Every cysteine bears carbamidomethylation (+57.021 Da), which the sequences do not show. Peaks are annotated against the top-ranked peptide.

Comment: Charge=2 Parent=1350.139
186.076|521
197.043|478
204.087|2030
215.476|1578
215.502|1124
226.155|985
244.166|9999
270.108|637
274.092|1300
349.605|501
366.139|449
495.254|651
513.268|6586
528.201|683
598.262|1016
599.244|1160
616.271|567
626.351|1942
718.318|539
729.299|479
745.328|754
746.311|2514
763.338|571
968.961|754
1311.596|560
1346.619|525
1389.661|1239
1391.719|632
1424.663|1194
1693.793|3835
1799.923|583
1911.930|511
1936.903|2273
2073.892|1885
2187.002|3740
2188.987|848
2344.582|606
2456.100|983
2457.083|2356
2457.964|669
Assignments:
ion	m/z
y2	244.17
y5	513.27
y6	626.35
y16	1936.90
y16^2	968.96
b7	616.27
b8	763.34
b18	2073.89
b19	2187.00
b22	2456.10
y2-H2O	226.16
y5-H2O	495.25
y14-H2O	1693.79
b6-NH3	528.20
b7-H2O	598.26
b7-NH3	599.24
b8-H2O	745.33
b8-NH3	746.31
int(PGD)	270.11
ID: SNTGGQAFPQCVFDHWQILPGDPK
Confidence: 60%

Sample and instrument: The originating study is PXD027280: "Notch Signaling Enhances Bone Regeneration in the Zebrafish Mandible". The sample is from Danio rerio. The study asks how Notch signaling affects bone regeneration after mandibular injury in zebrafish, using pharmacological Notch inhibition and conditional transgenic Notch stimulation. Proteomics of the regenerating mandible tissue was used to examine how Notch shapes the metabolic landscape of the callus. Sample conditions: material: regenerating mandible tissue. Digestion protease: trypsin. For these measurements the instrument was Q Exactive HF. The peak lists were processed by MaxQuant, which moves fragments of known charge to their 1+ m/z.